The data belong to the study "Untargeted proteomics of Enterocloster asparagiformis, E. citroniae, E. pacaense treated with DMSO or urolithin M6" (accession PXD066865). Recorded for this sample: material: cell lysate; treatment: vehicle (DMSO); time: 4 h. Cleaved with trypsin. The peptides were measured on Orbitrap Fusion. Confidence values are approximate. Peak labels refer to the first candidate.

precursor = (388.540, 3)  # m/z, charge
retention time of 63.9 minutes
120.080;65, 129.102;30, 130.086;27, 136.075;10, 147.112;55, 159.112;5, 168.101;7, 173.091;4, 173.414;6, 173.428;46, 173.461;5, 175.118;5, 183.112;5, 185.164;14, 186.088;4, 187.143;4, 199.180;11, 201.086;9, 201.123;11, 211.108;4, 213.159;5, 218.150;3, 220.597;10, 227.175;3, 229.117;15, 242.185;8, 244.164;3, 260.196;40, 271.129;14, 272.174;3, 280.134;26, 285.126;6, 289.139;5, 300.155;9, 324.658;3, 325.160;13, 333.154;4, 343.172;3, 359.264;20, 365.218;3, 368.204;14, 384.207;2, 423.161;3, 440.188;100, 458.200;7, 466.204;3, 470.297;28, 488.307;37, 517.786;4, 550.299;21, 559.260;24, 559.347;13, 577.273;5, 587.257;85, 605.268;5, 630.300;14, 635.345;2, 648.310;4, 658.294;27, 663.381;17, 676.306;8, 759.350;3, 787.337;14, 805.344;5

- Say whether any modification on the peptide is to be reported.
  No reportable modification.

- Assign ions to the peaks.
  120.080 -> immonium F, 129.102 -> y1-H2O, 130.086 -> y1-NH3, 147.112 -> y1, 173.091 -> AE-CO internal, 185.164 -> VI-CO internal, 201.086 -> AE internal, 201.123 -> EV-CO internal, 211.108 -> EV-H2O internal, 213.159 -> VI internal, 220.597 -> b4-H2O++, 229.117 -> EV internal, 242.185 -> y2-H2O, 260.196 -> y2, 300.155 -> AEV internal, 325.160 -> b3-H2O, 343.172 -> b3, 359.264 -> y3, 440.188 -> b4-H2O, 458.200 -> b4, 470.297 -> y4-H2O, 488.307 -> y4, 517.786 -> y9++, 559.347 -> y5, 577.273 -> a5, 587.257 -> b5-H2O, 605.268 -> b5, 648.310 -> a6, 658.294 -> b6-H2O, 676.306 -> b6, 787.337 -> b7-H2O, 805.344 -> b7

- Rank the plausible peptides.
  EGRDFAEVIK
Chance of being right: 99%